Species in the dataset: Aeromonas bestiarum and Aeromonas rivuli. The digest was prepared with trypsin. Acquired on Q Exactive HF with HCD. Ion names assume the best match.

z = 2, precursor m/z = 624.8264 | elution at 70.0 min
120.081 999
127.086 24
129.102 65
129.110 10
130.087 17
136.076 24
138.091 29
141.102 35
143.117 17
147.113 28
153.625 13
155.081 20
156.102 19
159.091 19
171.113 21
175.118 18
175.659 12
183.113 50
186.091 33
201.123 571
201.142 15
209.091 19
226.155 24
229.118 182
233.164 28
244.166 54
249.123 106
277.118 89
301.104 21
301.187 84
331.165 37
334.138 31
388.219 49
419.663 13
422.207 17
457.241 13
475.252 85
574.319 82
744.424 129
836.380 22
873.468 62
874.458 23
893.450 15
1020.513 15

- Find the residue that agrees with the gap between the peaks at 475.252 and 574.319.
  Delta = 99.067; match: valine (V) (residue mass 99.068).

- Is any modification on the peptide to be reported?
  Nope.

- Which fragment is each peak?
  {"120.081": "immonium F", "201.123": "a2", "229.118": "b2", "744.424": "y8", "249.123": "internal-FE-CO", "277.118": "internal-FE", "475.252": "y5", "301.187": "y3", "574.319": "y6", "129.102": "y1-H2O", "873.468": "y9", "244.166": "y2", "388.219": "y4", "334.138": "internal-FEG", "147.113": "y1", "226.155": "y2-H2O", "127.086": "internal-GP-CO", "171.113": "internal-GL", "155.081": "internal-GP", "143.117": "internal-GL-CO", "130.087": "y1-NH3", "457.241": "y5-H2O"}

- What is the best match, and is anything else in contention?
  DLFEGLVSSGPK (99%)

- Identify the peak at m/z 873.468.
  The m/z 873.468 peak is y9, meaning the last 9 residues (EGLVSSGPK), charge 1+.